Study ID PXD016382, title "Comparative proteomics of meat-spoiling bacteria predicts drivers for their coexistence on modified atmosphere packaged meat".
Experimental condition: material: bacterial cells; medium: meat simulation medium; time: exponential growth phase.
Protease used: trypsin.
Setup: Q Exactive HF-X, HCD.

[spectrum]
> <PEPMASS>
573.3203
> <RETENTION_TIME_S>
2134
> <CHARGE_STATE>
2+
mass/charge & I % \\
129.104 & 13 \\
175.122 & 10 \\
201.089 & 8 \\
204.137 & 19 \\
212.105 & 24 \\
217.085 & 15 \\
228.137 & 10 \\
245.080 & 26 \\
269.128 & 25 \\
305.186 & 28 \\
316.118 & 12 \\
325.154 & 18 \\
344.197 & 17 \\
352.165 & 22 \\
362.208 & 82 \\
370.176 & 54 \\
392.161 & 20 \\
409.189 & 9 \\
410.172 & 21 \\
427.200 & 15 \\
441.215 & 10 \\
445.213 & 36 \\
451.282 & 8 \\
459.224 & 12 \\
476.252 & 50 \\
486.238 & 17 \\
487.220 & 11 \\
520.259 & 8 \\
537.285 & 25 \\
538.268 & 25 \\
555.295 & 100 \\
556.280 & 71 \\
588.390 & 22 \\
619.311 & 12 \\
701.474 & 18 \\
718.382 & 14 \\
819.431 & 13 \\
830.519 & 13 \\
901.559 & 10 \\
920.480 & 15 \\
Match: DEAELTALRK
Probability correct: 0.90
Modifications: none
Chemical formula: C48H84N14O18
Monoisotopic mass: 1144.6088 Da
Matched intensity: 15%
Bond coverage: 4 of 9
Fragment assignments:
588.39: y5
701.47: y6 +L
830.52: y7 +E
901.56: y8 +A
451.28: y8++
245.08: b2 +DE
316.12: b3 +A
129.10: y1-H2O
217.09: a2
Further peaks fit a co-eluting peptide: LNTTVEDVTR [z=2] - y1 175.12, b2 228.14, y5 619.31, y6 718.38, y7 819.43, y8 920.48